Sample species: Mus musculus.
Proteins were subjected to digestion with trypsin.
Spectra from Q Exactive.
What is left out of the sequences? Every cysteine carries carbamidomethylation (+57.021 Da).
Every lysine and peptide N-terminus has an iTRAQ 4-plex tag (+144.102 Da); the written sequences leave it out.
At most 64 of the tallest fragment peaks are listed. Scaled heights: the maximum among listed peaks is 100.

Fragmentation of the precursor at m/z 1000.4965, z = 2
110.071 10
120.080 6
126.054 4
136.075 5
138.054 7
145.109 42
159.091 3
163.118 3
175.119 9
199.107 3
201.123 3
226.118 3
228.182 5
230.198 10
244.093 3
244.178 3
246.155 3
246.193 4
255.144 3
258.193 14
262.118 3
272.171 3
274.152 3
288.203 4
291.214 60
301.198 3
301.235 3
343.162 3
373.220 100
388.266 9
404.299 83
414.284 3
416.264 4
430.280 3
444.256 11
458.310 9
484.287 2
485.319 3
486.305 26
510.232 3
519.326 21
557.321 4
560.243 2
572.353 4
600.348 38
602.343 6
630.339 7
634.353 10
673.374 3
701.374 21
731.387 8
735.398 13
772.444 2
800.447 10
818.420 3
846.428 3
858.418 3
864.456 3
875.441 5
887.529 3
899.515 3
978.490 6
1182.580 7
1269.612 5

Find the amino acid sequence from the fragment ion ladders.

A precursor at m/z 1000.4965 with charge 2+ means a neutral mass of 1998.978 Da.

y series, read from the C-terminus, starting from water plus a proton (19.018):
y1 291.214: +272.196 = K(+144.10)
y2 404.299: +113.085 = L/I
y3 519.326: +115.027 = D
y4 634.353: +115.027 = D
y5 735.398: +101.045 = T
y7 978.490: +243.092 = a gap that fits D + Q, or E + N, or G + W (order open)
y9 1182.580: +204.090 = a gap that fits F + G (order open)
y10 1269.612: +87.032 = S
Step from the last y ion to MH+: 730.37 = a gap that this step does not resolve

Start at 1.007 (a proton) and follow the b series from the N-terminus:
b1 258.193: +257.186 = L/I with the terminal +144.10
b2 373.220: +115.027 = D
b3 486.305: +113.085 = L/I
b4 600.348: +114.043 = N
b5 731.387: +131.039 = M
b6 818.420: +87.033 = S
b7 875.441: +57.021 = G

Across the two ladders, b 875.441 to the complement of y 978.490: 147.06 = F

What the steps support is LDLNMSGF[243.092 Da]TDDLK; they leave the rest open. L stands for leucine or isoleucine, which have the same mass.

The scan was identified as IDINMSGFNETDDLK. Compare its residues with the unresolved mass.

243.092 = NE (calculated 243.086)
Whole peptide: calculated 1998.981 Da, measured 1998.978.

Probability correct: 99%
Ions assigned: 120.080 is imm F, 145.109 is intact tag, 230.198 is a1, 244.093 is internal NE, 258.193 is b1, 262.118 is internal FN, 291.214 is y1, 343.162 is internal DIN, 373.220 is b2, 404.299 is y2, 458.310 is a3, 486.305 is b3, 519.326 is y3, 572.353 is a4, 600.348 is b4, 634.353 is y4, 731.387 is b5, 735.398 is y5, 818.420 is b6, 846.428 is y6-H2O, 858.418 is b7-NH3, 875.441 is b7, 978.490 is y7, 1182.580 is y9, 1269.612 is y10